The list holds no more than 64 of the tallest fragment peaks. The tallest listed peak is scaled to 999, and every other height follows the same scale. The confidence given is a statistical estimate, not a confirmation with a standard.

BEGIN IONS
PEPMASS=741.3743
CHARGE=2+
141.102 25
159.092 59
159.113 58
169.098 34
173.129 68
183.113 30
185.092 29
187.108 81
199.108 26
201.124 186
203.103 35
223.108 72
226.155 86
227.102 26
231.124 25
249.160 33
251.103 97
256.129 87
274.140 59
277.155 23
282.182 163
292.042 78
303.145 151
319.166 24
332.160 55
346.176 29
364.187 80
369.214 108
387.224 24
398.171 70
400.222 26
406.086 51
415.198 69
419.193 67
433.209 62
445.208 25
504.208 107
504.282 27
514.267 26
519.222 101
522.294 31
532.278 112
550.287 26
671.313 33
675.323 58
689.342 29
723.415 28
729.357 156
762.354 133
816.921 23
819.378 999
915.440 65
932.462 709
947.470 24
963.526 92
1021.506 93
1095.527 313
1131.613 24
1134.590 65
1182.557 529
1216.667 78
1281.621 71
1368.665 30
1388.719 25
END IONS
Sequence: LSVSYIGSRPASNM
ID confidence: 0.99
Modified residues: none
Precursor mass error: -0.2 ppm
Intensity explained: 73%
Backbone bonds with an ion: 10 of 13
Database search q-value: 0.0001
Measured neutral mass: 1480.734 Da
Fragment matches:
141.10  internal PA-CO
159.11  internal SV-CO
169.10  internal PA
173.13  a2
183.11  b2-H2O
187.11  internal SV
201.12  b2
223.11  internal SY-CO
249.16  internal YI-CO
251.10  internal SY
256.13  internal PAS
274.14  internal SVS
277.16  internal YI
282.18  b3-H2O
346.18  internal SYI-H2O
364.19  internal SYI
369.21  b4-H2O
387.22  b4
519.22  y5
522.29  a5
532.28  b5-H2O
550.29  b5
675.32  y6
762.35  y7
819.38  y8
915.44  y9-NH3
932.46  y9
963.53  b9
1095.53  y10
1131.61  b11
1182.56  y11
1281.62  y12
1368.67  y13

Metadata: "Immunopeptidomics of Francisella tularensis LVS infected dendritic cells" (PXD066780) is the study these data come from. Protease treatment was omitted before the peptides were measured. Instrument of acquisition: Q Exactive.